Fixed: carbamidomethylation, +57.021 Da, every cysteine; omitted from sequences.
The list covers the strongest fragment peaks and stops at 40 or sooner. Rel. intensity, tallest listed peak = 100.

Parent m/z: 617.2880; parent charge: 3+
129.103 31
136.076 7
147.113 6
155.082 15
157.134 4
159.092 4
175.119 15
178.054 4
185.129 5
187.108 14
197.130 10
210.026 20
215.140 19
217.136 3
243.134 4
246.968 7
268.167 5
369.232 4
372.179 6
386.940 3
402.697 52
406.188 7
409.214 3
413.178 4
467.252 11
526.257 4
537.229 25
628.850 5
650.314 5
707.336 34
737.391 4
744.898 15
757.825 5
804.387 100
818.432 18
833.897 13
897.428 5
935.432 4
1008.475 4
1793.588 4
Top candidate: EIEIAETEMPGLMACR
ID confidence: secure
Next best: -
Elemental formula: C76H128N20O27S3 | Calculated mass: 1848.8420 Da | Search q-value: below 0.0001 | Stretches of unproven order: E1-I2, I4-E8, A14-C15
Labelled peaks:
129.103 31 ?
136.076 7 ?
147.113 6 ?
155.082 15 internal-PG
157.134 4 internal-IA-CO
159.092 4 ?
175.119 15 y1
178.054 4 ?
185.129 5 internal-IA
187.108 14 ?
197.130 10 ?
210.026 20 ?
215.140 19 a2
217.136 3 ?
243.134 4 b2
246.968 7 ?
268.167 5 internal-PGL
369.232 4 ?
372.179 6 b3
386.940 3 ?
402.697 52 y7^2+
406.188 7 y3
409.214 3 ?
413.178 4 ?
467.252 11 b4-H2O
526.257 4 ?
537.229 25 y4
628.850 5 ?
650.314 5 y5
707.336 34 y6
737.391 4 ?
744.898 15 ?
757.825 5 ?
804.387 100 y7
818.432 18 ?
833.897 13 ?
897.428 5 b8-H2O
935.432 4 y8
1008.475 4 ?
1793.588 4 ?

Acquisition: Cleavage enzyme: trypsin. Instrument = Q Exactive.